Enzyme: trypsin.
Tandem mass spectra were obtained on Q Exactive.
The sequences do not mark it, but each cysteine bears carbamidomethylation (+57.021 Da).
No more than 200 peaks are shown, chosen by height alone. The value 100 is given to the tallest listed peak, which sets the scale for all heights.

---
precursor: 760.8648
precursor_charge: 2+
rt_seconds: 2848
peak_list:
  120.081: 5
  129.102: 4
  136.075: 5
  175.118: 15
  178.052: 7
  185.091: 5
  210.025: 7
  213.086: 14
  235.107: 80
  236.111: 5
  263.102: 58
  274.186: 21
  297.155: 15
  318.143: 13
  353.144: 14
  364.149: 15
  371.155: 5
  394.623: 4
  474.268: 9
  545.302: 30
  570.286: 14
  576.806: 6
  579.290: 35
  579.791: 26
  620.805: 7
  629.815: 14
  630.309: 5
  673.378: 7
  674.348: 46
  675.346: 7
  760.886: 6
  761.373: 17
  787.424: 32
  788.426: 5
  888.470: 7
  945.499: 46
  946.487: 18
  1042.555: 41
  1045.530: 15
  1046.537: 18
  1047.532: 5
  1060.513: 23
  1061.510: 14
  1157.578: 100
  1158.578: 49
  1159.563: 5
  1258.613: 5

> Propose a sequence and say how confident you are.
DFTPDGTIEAAEVR
Probability: 99%

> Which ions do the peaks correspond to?
y1 at 175.12, y2 at 274.19, y4 at 474.27, y5 at 545.30, y6 at 674.35, y7 at 787.42, y8 at 888.47, y9 at 945.50, y10 at 1060.51, y11 at 1157.58, y11^2 at 579.29, y12 at 1258.61, y12^2 at 629.82, b2 at 263.10, b3 at 364.15, y11-H2O^2 at 570.29, y12-H2O^2 at 620.81, a2 at 235.11, int PD-CO at 185.09, int PD at 213.09, int TPDG at 371.16, F immonium at 120.08, a2 iso1 at 236.11, y11^2 iso1 at 579.79, y6 iso1 at 675.35, y7 iso1 at 788.43, y10 iso1 at 1061.51, y11 iso1 at 1158.58

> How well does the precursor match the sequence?
Using the theoretical m/z of 760.8650, one obtains an error of -0.3 ppm.

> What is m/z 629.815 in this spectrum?
m/z 629.815 is assigned as y12^2, that is, the last 12 residues (TPDGTIEAAEVR), charge 2+.

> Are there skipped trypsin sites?
None were missed.